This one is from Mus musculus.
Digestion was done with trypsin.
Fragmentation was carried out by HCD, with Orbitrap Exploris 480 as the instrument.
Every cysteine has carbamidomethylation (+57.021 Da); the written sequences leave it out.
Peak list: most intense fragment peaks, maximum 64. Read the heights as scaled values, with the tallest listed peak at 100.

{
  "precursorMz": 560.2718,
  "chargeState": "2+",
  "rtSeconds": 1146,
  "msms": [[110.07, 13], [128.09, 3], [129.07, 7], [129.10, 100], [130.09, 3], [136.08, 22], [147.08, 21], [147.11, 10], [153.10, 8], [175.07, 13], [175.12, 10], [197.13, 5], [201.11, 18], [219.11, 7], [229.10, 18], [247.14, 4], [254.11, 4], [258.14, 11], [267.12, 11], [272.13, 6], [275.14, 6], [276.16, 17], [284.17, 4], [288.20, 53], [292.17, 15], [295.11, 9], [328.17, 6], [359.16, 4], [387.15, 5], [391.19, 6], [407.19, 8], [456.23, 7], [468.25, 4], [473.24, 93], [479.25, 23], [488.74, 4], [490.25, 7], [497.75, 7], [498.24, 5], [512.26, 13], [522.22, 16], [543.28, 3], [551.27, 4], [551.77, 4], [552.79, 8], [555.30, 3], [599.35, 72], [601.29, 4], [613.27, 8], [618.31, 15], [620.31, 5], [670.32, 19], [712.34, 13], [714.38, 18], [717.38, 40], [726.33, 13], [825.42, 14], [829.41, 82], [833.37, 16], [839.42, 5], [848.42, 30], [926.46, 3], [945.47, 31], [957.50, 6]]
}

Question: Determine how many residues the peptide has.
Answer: Its length is 10 residues.

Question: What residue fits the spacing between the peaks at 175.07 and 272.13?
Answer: Between the peaks lies a gap of 97.06, matching proline (P), for which the residue mass is 97.05.

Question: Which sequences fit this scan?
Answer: SSPMVQVDEK
Estimated confidence: 0.99

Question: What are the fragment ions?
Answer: 129.10: y1-H2O, 130.09: y1-NH3, 147.08: a2, 147.11: y1, 175.07: b2, 254.11: b3-H2O, 258.14: y2-H2O, 272.13: b3, 276.16: y2, 328.17: PMV internal, 391.19: y3, 456.23: PMVQ internal, 473.24: y8++, 490.25: y4, 551.27: prec-H2O++, 551.77: prec-H2O++ isotope, 555.30: PMVQV internal, 601.29: y5-NH3, 618.31: y5, 712.34: b7-NH3, 717.38: y6, 848.42: y7, 945.47: y8